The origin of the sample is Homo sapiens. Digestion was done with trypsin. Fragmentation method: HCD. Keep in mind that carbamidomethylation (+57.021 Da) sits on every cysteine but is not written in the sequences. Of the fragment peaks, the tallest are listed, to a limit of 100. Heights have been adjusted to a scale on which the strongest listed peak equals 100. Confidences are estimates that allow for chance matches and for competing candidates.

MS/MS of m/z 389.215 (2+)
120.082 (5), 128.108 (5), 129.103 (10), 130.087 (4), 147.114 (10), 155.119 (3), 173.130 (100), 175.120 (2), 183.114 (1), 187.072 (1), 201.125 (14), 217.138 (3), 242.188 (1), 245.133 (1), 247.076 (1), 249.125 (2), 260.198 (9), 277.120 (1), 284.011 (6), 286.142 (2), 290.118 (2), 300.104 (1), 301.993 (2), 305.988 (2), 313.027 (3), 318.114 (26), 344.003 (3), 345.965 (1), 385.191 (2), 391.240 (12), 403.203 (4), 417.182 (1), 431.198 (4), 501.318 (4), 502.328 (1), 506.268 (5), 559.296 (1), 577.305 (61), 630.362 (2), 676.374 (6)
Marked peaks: 147.114: y1, 260.198: y2, 391.240: y3, 506.268: y4, 577.305: y5, 676.374: y6, 201.125: b2, 129.103: y1-H2O, 130.087: y1-NH3, 242.188: y2-H2O, 183.114: b2-H2O, 173.130: a2, 187.072: internal-AN[Deamidated], 217.138: internal-MI-CO, 245.133: internal-MI, 247.076: internal-N[Deamidated]M, 286.142: internal-VAN[Deamidated], 318.114: internal-AN[Deamidated]M, 417.182: internal-VAN[Deamidated]M, 431.198: internal-AN[Deamidated]MI
Proposed peptide: TVAN[Deamidated]MIK (0.99)
Calculated monoisotopic mass: 776.4102 Da | Cleavages seen: 6 of 6 | Organism: Homo sapiens | Order taken from the database: none